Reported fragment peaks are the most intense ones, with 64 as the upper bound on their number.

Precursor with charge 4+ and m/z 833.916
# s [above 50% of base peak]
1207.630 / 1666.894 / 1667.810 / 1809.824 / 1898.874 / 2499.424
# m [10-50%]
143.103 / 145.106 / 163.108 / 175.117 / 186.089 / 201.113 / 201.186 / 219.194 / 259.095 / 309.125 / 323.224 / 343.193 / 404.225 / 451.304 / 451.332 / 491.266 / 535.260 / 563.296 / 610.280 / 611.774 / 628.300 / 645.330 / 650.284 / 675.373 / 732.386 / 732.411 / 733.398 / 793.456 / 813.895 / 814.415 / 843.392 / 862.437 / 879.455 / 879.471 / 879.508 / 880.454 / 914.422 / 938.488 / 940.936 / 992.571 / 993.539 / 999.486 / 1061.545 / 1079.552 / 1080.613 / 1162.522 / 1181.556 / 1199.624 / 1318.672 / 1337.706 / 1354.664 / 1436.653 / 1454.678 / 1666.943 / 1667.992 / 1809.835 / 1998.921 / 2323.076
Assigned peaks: y1 = 175.117; y4 = 404.225; y5 = 491.266; y7 = 675.373; y8 = 732.411; y9 = 879.471; y10 = 992.571; y13 = 1207.630; b2 = 535.260; b3 = 650.284; b11 = 1454.678; b13++ = 813.895; b16++ = 914.422; b17 = 1898.874; b18++ = 999.486; y9-NH3 = 862.437; y14-NH3 = 1318.672; y20-H2O++ = 880.454; b9-H2O++ = 611.774; b11-H2O = 1436.653; b16-H2O = 1809.835; b17-H2O++ = 940.936; b22-H2O = 2323.076; b22-NH3++ = 1162.522
ID: (itraq8)-DDDGHGTHTLTTAGGSAVQGASLFGLASGTAR
Posterior probability: 0.90
Matched intensity: 38%; Backbone bonds with an ion: 15 of 31; Observed mass: 3331.635 Da

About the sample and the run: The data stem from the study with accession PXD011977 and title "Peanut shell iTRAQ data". The sample was taken from Arachis hypogaea. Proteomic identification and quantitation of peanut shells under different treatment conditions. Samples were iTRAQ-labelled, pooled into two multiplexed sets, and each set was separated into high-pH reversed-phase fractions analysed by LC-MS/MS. The sample: run type: fraction series; material: shell; extract: high-pH reversed-phase peptide fraction; itraq channels: mixed treatment conditions. For digestion, trypsin was used. MS used: TripleTOF 5600.